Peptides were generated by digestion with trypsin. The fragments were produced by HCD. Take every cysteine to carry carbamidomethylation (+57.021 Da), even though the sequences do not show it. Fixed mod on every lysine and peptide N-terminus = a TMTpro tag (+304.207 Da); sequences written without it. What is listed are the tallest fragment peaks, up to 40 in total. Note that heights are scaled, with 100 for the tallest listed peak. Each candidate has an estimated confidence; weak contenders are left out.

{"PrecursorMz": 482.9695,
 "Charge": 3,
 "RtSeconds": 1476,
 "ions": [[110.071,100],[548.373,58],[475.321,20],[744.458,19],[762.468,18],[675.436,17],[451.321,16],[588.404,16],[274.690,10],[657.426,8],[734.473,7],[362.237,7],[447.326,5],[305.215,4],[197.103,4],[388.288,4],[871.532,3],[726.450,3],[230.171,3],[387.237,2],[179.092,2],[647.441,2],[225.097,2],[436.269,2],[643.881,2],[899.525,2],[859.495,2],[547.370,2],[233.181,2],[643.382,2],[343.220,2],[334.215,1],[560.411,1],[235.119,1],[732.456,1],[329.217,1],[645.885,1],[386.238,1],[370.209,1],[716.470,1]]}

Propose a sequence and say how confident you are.
1. GILSSHPK: 99%

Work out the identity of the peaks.
110.071 [immonium H], 548.373 [y2], 475.321 [b2], 744.458 [b5-H2O], 762.468 [b5], 675.436 [b4], 451.321 [y1], 588.404 [b3], 274.690 [y2++], 657.426 [b4-H2O], 734.473 [a5], 362.237 [b1], 447.326 [a2], 305.215 [intact tag], 197.103 [internal SH-CO], 871.532 [a6], 647.441 [a4], 225.097 [internal SH], 899.525 [b6], 859.495 [y5], 343.220 [y3++], 560.411 [a3], 235.119 [internal HP]

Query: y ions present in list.
y1, y2, y3 and y5.

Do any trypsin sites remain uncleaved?
No.

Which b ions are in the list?
b1, b2, b3, b4, b5 and b6.

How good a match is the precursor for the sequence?
Calc. m/z 482.9690, error +1.1 ppm.